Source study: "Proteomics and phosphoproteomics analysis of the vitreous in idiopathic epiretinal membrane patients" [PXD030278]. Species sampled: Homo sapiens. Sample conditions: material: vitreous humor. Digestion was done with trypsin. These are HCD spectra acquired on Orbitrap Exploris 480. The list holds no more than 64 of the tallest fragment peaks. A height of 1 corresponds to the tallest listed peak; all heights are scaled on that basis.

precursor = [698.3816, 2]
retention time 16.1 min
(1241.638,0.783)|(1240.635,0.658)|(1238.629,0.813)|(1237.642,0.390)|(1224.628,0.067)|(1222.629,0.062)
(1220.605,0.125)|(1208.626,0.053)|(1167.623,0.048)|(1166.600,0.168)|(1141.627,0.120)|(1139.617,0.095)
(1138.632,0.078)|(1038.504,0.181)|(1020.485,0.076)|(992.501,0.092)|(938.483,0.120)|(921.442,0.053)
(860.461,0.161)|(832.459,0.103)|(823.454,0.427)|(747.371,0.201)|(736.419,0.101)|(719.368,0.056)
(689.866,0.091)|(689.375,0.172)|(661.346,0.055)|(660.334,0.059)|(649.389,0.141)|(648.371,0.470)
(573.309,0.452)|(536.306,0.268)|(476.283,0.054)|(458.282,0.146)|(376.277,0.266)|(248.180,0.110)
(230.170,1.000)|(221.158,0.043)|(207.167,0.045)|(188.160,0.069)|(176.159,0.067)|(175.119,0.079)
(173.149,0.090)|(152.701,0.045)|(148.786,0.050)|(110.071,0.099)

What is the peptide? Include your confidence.
(+229.16)-K(+100.02)DSSLC(+57.02)K(+229.16)
Confidence: fairly confident
Other candidates: none in contention

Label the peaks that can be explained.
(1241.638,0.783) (unknown)|(1240.635,0.658) (unknown)|(1238.629,0.813) (unknown)|(1237.642,0.390) (unknown)|(1224.628,0.067) (unknown)|(1222.629,0.062) (unknown)
(1220.605,0.125) (unknown)|(1208.626,0.053) (unknown)|(1167.623,0.048) (unknown)|(1166.600,0.168) (unknown)|(1141.627,0.120) (unknown)|(1139.617,0.095) (unknown)
(1138.632,0.078) (unknown)|(1038.504,0.181) (unknown)|(1020.485,0.076) (b6)|(992.501,0.092) (unknown)|(938.483,0.120) (y6)|(921.442,0.053) (unknown)
(860.461,0.161) (b5)|(832.459,0.103) (a5)|(823.454,0.427) (y5)|(747.371,0.201) (b4)|(736.419,0.101) (y4)|(719.368,0.056) (unknown)
(689.866,0.091) (prec-NH3++)|(689.375,0.172) (prec-H2O++)|(661.346,0.055) (unknown)|(660.334,0.059) (b3)|(649.389,0.141) (y3)|(648.371,0.470) (unknown)
(573.309,0.452) (b2)|(536.306,0.268) (y2)|(476.283,0.054) (unknown)|(458.282,0.146) (b1)|(376.277,0.266) (y1)|(248.180,0.110) (unknown)
(230.170,1.000) (tag ion)|(221.158,0.043) (unknown)|(207.167,0.045) (unknown)|(188.160,0.069) (unknown)|(176.159,0.067) (unknown)|(175.119,0.079) (unknown)
(173.149,0.090) (unknown)|(152.701,0.045) (unknown)|(148.786,0.050) (unknown)|(110.071,0.099) (unknown)

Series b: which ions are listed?
b1, b2, b3, b4, b5 and b6.

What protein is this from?
Serotransferrin (TF, P02787), residues 509 to 515.